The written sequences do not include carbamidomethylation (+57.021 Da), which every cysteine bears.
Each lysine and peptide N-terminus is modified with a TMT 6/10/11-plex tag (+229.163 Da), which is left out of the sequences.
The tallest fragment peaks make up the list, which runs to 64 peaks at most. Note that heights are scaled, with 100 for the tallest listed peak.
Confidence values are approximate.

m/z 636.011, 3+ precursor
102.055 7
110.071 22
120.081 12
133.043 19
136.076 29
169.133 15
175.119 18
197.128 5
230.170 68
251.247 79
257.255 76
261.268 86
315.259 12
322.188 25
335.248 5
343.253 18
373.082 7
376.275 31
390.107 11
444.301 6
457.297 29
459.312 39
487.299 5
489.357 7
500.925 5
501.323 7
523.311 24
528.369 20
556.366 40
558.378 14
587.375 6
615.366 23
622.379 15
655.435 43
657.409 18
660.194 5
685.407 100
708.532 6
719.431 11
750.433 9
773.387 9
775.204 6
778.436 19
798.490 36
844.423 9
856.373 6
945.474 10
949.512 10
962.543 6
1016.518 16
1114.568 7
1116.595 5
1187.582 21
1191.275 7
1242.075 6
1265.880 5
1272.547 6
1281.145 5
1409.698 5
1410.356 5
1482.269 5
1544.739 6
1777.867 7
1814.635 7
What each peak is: 376.28 y1, 523.31 y2, 622.38 y3, 719.43 y4, 343.25 b1, 457.30 b2, 556.37 b3, 685.41 b4, 798.49 b5, 1187.58 b8, 459.31 y2-CH4SO, 558.38 y3-CH4SO, 655.44 y4-CH4SO, 773.39 y11-H2O++, 315.26 a1, 528.37 a3, 657.41 a4, 390.11 int. CND, 102.06 imm(E), 133.04 imm(C(cam)), 230.17 cleaved tag
Likeliest peptide: INVELCNDPVM[Oxidation]K (prob. 0.99)
Modified residues: oxidation on M11
Chemical formula: C76[13C]8H142N18[15N]2O25S2
Bonds covered: 9 of 11
Protein: Tektin (MGAL_10B037938, A0A8B6HQ37)
Location: 401-412
Protein's organism: Mytilus galloprovincialis
Observed mass: 1905.011 Da
Order not shown by the fragments: C6-D8

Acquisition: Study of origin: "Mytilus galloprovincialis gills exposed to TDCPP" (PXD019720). Material from Mytilus galloprovincialis was analysed. Gill proteins extracted in urea/thiourea/CHAPS, pooled (4 gills), acetone-precipitated, reduced, alkylated, trypsin-digested, TMT6plex-labelled, high-pH reversed-phase fractionated (8 fractions); nanoLC-MS/MS on an LTQ Orbitrap Elite. Sample conditions: run type: fraction series; material: gills; mixed conditions: control, solvent control (acetone) and TDCPP 10 µg/L at 7 and 28 days; extract: high pH reversed-phase peptide fraction; fraction: fraction 5. Enzyme used for proteolysis: trypsin. Instrument of acquisition: LTQ Orbitrap Elite.